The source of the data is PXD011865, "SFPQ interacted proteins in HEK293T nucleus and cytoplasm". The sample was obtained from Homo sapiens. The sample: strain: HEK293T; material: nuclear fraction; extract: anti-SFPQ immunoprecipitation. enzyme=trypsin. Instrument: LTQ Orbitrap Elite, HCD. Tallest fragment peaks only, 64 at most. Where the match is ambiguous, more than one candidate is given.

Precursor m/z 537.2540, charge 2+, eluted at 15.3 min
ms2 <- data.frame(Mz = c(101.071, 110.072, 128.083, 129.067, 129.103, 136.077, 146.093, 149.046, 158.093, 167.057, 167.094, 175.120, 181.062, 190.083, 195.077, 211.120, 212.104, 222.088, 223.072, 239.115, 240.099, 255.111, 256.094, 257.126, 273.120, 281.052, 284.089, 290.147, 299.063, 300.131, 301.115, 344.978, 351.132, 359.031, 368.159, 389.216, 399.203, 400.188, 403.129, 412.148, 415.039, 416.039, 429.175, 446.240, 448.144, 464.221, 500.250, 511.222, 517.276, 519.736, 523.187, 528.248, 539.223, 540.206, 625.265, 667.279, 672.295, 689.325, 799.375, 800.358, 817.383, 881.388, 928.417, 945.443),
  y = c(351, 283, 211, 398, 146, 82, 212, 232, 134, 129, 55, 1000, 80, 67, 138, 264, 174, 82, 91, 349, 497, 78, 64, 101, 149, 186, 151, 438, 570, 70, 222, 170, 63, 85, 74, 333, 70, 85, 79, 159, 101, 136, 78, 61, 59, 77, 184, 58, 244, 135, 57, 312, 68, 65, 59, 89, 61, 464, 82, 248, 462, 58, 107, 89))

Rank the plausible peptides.
QQQD[Carbamidomethyl]QVDR (confidence 90%)

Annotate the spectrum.
a1: 101.071
y1-NH3: 158.093
y1: 175.120
b2-H2O: 239.115
b2-NH3: 240.099
b2: 257.126
y2-NH3: 273.120
y2: 290.147
QD[Carbamidomethyl] internal: 301.115
b3-NH3: 368.159
y3: 389.216
y6-H2O++: 400.188
QQD[Carbamidomethyl] internal: 429.175
y7-H2O++: 464.221
y4-NH3: 500.250
y4: 517.276
p-H2O++: 528.248
b4-H2O: 539.223
b4-NH3: 540.206
b5-H2O: 667.279
y5-NH3: 672.295
y5: 689.325
y6-H2O: 799.375
y6-NH3: 800.358
y6: 817.383
y7-NH3: 928.417
y7: 945.443

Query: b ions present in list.
b2.